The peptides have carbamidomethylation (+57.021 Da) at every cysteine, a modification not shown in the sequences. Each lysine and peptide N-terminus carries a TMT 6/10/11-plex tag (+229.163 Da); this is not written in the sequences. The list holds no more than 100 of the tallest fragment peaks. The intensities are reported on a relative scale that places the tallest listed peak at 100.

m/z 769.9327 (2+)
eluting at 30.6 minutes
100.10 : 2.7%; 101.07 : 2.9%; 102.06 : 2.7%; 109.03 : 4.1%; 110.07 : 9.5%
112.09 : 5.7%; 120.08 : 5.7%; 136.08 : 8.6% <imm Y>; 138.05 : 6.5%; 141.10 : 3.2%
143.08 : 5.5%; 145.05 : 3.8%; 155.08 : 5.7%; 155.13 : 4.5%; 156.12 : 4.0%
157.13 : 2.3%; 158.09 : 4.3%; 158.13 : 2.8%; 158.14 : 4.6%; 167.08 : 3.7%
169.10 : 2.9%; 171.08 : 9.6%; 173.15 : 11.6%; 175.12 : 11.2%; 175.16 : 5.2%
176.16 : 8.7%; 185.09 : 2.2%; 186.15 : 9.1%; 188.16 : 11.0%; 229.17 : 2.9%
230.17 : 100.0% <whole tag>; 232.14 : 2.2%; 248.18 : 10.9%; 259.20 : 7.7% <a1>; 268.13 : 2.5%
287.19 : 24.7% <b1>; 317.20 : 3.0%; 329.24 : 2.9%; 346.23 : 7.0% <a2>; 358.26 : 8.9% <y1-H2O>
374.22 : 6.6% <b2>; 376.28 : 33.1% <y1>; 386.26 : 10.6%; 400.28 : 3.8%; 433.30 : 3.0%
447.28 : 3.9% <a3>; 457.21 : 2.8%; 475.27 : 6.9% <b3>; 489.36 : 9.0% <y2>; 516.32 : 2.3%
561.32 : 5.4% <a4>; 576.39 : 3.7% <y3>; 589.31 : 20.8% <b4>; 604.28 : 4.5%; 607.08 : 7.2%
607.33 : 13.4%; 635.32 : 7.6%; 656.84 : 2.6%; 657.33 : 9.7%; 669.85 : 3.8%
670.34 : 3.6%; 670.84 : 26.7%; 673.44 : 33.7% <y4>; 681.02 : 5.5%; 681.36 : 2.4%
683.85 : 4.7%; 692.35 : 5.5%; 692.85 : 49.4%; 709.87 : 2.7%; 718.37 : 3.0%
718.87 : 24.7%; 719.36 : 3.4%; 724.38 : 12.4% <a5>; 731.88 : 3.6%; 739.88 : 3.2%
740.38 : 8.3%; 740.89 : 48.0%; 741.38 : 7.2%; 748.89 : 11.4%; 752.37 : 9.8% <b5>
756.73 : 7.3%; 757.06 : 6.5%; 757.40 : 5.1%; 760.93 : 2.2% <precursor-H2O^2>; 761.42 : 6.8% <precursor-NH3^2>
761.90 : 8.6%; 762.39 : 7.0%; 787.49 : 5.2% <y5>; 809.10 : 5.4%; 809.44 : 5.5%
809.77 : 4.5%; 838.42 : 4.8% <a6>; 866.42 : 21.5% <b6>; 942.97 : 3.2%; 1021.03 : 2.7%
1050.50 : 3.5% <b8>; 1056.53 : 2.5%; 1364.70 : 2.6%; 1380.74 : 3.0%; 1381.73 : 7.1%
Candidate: GSTNYNPSLK (99%)
Molecular formula: C62[13C]8H113N15[15N]2O21 | Calculated mass: 1537.8506 Da | Matched intensity: 39% | Bonds covered: 9 of 9 | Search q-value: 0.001 | Residues the ladder does not order: none

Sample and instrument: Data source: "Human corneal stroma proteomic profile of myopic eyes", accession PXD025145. The specimen is from Homo sapiens. Experimental condition: run type: fraction series; material: corneal stroma tissue (surgical lenticule); clinical group: myopia; tmt channels: low myopia (3 pools) and high myopia (3 pools); fraction: fraction 8. The proteins had been digested by trypsin. Peptides were fragmented with HCD and the spectra were recorded on Q Exactive.